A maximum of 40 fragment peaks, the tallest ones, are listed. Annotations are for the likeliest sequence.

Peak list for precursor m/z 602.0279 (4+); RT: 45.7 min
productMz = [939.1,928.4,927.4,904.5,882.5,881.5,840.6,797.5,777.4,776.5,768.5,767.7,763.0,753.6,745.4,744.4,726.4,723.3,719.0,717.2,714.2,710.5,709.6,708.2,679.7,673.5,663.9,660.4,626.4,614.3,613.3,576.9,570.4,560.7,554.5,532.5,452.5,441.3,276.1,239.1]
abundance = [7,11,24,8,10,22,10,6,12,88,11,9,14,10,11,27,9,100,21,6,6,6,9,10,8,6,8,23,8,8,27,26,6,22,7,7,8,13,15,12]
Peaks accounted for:
b2	239.1
y6²⁺	441.3
y13³⁺	560.7
b5	613.3
b5 isotope	614.3
y10-H2O²⁺	660.4
y16³⁺	679.7
y11²⁺	719.0
y17³⁺	723.3
b6	726.4
y5	744.4
y5 isotope	745.4
b13²⁺	763.0
y12²⁺	776.5
y13²⁺	840.6
y6	881.5
y6 isotope	882.5
Best match: THMQDLKDVT(fo)NNVHYENYR (confidence 0.80)
Neutral mass: 2404.082 Da

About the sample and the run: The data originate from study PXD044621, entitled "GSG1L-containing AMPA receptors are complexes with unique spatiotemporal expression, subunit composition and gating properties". The sample under study is from Rattus norvegicus. Affinity purification from solubilized rat brain membranes; SDS-PAGE, silver stain, lanes cut in two, in-gel trypsin digestion; nano-LC C18 reversed phase, Orbitrap Elite, positive ESI, CID top-10 data-dependent acquisition. Sample details: material: brain membranes; extract: affinity purified protein complexes, in-gel tryptic digest. Digestion enzyme: trypsin. Spectrometer: LTQ Orbitrap Elite. Fragment masses are of low resolution, good to about 0.5 m/z.